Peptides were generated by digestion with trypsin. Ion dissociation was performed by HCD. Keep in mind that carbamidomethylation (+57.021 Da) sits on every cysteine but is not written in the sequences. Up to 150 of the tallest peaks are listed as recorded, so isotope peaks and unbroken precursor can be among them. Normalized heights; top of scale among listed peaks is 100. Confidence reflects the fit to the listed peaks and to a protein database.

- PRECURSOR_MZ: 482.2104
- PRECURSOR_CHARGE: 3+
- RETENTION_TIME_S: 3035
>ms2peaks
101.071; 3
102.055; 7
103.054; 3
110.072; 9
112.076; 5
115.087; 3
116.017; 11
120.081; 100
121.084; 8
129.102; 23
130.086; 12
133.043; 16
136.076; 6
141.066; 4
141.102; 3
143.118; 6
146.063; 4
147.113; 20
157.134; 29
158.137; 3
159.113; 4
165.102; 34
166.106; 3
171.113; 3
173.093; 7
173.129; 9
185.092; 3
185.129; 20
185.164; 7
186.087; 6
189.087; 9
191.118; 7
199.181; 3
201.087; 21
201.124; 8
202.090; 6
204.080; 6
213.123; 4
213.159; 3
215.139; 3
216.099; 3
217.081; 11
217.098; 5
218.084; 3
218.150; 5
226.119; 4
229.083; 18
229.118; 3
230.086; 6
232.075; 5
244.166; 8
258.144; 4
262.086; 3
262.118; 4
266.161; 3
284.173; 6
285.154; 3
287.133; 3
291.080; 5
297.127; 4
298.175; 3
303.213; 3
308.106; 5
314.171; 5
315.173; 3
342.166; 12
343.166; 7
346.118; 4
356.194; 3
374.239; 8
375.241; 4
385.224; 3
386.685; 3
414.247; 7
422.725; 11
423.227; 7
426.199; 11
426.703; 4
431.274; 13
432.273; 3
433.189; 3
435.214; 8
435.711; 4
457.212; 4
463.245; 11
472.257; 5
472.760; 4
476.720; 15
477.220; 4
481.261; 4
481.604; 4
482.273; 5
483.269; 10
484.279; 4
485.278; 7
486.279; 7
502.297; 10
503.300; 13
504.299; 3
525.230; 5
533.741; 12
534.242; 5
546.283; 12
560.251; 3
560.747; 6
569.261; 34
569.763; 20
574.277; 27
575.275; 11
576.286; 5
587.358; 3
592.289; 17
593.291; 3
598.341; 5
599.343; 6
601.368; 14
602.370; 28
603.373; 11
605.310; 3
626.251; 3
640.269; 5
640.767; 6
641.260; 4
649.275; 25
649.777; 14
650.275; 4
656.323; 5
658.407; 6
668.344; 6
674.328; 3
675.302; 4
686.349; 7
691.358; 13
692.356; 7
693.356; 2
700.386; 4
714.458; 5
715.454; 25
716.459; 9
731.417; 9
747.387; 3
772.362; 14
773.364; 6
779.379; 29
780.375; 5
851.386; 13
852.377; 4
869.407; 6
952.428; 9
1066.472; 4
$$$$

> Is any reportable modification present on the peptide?
Nope.

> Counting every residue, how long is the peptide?
Length: 11 residues.

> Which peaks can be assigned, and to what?
147.113 -> y1 +K, 303.213 -> y2 +R, 463.245 -> y3 +C, 592.289 -> y4 +E, 691.358 -> y5 +V, 851.386 -> y6 +C, 426.199 -> y6^2, 952.428 -> y7 +T, 476.720 -> y7^2, 1066.472 -> y8 +N, 533.741 -> y8^2, 569.261 -> y9^2 +A, 649.275 -> y10^2 +C, 433.189 -> y10^3, 308.106 -> b2 +FC, 129.102 -> y1-18, 130.086 -> y1-17, 574.277 -> y4-18, 674.328 -> y5-17, 525.230 -> y8-17^2, 560.251 -> y9-18^2, 560.747 -> y9-17^2, 640.269 -> y10-18^2, 640.767 -> y10-17^2, 287.133 -> int(ANT), 346.118 -> int(CAN), 102.055 -> Imm-E, 120.081 -> Imm-F, 133.043 -> Imm-C(cam), 121.084 -> Imm-F+i, 426.703 -> y6^2+i, 477.220 -> y7^2+i, 534.242 -> y8^2+i, 569.763 -> y9^2+i, 575.275 -> y4-18+i, 593.291 -> y4+i, 649.777 -> y10^2+i, 650.275 -> y10^2+2i, 692.356 -> y5+i, 693.356 -> y5+2i

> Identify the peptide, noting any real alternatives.
1. FCANTCVECRK (high, 99%)